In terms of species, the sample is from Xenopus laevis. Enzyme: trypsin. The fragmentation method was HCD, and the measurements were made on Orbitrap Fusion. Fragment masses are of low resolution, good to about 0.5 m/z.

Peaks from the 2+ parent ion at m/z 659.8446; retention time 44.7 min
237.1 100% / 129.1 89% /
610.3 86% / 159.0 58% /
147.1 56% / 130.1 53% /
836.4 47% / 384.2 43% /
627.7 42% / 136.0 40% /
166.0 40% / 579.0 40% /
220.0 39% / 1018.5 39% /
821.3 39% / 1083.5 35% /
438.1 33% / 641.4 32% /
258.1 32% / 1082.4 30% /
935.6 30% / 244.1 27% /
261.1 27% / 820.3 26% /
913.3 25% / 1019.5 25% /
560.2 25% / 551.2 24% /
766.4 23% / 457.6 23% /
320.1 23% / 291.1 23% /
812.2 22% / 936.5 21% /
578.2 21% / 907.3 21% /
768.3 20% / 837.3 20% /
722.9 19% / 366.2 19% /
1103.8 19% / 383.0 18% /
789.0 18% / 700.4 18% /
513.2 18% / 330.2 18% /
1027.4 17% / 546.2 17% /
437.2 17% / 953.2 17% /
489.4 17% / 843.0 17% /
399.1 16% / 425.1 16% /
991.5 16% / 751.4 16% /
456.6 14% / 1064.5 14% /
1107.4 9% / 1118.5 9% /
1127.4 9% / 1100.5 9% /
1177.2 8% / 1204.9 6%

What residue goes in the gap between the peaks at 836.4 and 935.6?
Delta = 99.2; match: valine (V) (residue mass 99.1).

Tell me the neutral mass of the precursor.
Using (m/z − 1.00728) × 2, the mass is 1317.675 Da.

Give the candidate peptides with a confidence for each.
1) VHM[Oxidation]VGIDIFSGK	0.99

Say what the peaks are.
ion	m/z
y1 +K	147.1
y3 +SG	291.1
y4 +F	438.1
y5 +I	551.2
y8 +GID	836.4
y9 +V	935.6
y10 +M[Oxidation]	1082.4
y11^2 +H	610.3
b2 +VH	237.1
b3 +M[Oxidation]	384.2
b7	768.3
y1-18	129.1
y10-18	1064.5
b3-18	366.2
y8 13C	837.3
y9 13C	936.5

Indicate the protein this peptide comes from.
Eukaryotic translation initiation factor 5A-1 (eif5a.L, Q7ZXG3), residues 56 to 67.

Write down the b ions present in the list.
b2, b3 and b7.